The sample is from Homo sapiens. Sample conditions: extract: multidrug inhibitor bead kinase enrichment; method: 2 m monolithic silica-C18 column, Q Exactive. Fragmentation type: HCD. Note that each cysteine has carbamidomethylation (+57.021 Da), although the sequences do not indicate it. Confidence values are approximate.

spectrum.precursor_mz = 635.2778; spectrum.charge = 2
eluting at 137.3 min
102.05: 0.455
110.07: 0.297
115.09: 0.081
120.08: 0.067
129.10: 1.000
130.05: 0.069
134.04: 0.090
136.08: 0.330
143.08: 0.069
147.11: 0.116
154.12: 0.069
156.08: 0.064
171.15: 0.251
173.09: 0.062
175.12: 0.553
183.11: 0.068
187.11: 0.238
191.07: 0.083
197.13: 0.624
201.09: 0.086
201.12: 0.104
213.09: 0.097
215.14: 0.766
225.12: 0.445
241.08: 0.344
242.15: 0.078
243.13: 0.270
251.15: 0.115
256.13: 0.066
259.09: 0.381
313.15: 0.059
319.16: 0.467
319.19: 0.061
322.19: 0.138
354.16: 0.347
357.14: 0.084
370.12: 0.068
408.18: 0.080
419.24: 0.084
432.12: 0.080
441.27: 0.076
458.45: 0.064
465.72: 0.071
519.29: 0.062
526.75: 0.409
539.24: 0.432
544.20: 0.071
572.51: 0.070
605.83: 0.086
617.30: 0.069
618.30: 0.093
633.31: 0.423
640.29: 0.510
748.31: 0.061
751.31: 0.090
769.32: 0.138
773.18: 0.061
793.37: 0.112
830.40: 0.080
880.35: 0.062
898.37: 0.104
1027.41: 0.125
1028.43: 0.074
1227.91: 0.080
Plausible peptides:
1) ELEEETGYKGD [confident]
Calculated mass: 1268.5408 Da | Cleavages seen: 8 of 10 | From protein: ADP-sugar pyrophosphatase (NUDT5, Q9UKK9) | Position in protein: 112-122 | Taxon: Homo sapiens
Annotated peaks: a2 215.14; y6 640.29; y3 319.16; a1 102.05; b2-H2O 225.12; y5 539.24; b3-H2O 354.16; imm Y 136.08; b2 243.13; y7 769.32; y9 1027.41; y8 898.37; y7-H2O 751.31; y1 134.04; y2 191.07; y8-H2O 880.35